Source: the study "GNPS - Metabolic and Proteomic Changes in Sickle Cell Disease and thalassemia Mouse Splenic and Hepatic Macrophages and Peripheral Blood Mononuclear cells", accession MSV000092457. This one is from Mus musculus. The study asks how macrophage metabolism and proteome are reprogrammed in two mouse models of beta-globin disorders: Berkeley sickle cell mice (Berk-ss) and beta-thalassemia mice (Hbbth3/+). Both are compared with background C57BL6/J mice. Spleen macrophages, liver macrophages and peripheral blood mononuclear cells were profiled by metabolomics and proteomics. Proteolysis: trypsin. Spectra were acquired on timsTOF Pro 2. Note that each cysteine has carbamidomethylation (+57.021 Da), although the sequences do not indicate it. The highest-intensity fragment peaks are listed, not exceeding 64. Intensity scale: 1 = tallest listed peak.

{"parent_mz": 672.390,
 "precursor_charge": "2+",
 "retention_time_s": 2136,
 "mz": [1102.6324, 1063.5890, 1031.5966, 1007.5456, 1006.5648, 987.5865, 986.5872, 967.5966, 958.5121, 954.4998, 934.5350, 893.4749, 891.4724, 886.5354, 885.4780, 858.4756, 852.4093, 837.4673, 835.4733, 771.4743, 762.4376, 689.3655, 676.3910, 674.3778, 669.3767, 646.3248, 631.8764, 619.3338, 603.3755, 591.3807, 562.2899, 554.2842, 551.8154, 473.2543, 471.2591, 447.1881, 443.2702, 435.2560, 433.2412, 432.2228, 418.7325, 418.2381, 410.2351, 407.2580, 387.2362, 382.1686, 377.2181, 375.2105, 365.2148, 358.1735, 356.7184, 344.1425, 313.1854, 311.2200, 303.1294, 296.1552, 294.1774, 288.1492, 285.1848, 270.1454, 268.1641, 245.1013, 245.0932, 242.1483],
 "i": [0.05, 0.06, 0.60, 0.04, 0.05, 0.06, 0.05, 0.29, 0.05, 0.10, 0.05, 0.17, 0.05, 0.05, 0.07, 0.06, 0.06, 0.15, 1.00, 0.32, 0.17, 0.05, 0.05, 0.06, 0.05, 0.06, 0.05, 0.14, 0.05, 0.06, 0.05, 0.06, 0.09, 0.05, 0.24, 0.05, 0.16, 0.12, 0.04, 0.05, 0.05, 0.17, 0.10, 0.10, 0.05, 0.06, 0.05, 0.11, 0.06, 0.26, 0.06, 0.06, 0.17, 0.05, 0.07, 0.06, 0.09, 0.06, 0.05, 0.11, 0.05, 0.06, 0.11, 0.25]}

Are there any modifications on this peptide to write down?
Yes, specifically oxidation on M8.

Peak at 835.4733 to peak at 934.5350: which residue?
Spacing 99.0617 -> valine (V), residue mass 99.0684.

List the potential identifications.
1. AGLAPVPM(+15.99)IIFAK - secure

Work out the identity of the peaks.
242.1483 -> b3, 268.1641 -> int APV, 294.1774 -> int PVP, 313.1854 -> b4, 365.2148 -> y3, 410.2351 -> b5, 418.2381 -> y7^2, 471.2591 -> int PM(+15.99)II, 551.8154 -> y10^2, 591.3807 -> y5, 689.3655 -> int PM(+15.99)IIFA, 771.4743 -> y7-CH4SO, 835.4733 -> y7, 934.5350 -> y8, 967.5966 -> y9-CH4SO, 1031.5966 -> y9, 1102.6324 -> y10